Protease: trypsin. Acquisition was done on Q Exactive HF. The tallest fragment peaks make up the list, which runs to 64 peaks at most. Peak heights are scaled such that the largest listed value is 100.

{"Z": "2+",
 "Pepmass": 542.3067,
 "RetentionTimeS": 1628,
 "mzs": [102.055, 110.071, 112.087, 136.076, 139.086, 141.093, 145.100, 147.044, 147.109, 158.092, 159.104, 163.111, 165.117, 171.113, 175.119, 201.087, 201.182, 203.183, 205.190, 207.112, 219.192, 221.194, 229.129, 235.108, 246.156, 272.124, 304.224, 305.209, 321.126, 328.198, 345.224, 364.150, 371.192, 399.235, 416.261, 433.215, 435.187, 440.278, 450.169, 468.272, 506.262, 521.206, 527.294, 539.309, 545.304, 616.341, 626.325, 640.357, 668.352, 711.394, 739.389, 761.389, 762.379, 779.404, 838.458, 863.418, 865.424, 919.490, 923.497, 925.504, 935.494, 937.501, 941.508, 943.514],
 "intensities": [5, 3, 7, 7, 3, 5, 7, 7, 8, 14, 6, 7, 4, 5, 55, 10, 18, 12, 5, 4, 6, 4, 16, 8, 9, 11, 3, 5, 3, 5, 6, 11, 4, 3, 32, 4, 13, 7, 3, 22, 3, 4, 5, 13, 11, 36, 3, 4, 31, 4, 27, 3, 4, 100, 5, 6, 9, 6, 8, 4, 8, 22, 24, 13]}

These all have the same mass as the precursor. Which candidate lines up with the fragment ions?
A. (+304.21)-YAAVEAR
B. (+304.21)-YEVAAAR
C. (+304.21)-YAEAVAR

It's C: (+304.21)-YAEAVAR. Looking at matched b and y ions, we get 7 for A, 5 for B and 11 for C.

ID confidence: confident, 99%
Peak assignments:
  102.055 immonium E
  112.087 immonium R-NH3
  136.076 immonium Y
  158.092 y1-NH3
  171.113 AV internal
  175.119 y1
  201.087 AE internal
  229.129 y2-NH3
  246.156 y2
  272.124 AEA internal
  328.198 y3-NH3
  345.224 y3
  371.192 AEAV internal
  399.235 y4-NH3
  416.261 y4
  440.278 a1
  468.272 b1
  527.294 y5-H2O
  539.309 b2
  545.304 y5
  616.341 y6
  640.357 a3
  668.352 b3
  711.394 a4
  739.389 b4
  838.458 b5